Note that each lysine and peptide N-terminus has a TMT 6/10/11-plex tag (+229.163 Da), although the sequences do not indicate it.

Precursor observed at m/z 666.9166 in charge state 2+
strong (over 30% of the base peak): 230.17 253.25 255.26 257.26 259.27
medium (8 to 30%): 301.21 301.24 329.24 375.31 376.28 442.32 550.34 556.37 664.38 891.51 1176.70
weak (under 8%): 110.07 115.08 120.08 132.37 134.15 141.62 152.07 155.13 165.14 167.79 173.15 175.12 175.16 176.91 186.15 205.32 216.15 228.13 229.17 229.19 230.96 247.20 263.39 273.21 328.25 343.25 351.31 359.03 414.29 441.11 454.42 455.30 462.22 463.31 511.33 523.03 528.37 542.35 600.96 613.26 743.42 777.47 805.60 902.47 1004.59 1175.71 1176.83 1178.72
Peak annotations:
  376.28 y_1 +K
  463.31 y_2 +S
  550.34 y_3 +S
  664.38 y_4 +N
  777.47 y_5 +L
  891.51 y_6 +N
  1004.59 y_7 +L
  329.24 b_1 +V
  442.32 b_2 +L
  556.37 b_3 +N
  301.24 a_1
  528.37 a_3
  230.17 tag ion
Rank 1: VLNLNSSK [99%]
Mods: only the fixed ones
Molecular formula: C53[13C]8H107N13[15N]2O17
Monoisotopic mass: 1331.8178 Da
Mass error: +0.6 ppm
Share of listed intensity explained: 31%
Bond coverage: 7 of 7
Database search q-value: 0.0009
Neutral mass: 1331.819 Da
Residues whose order the peaks leave open: none

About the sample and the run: The sample was prepared from Lathyrus oleraceus subsp. oleraceus. Experimental condition: material: seed protein isolate. The digestion used trypsin. The instrument in this experiment was Q Exactive.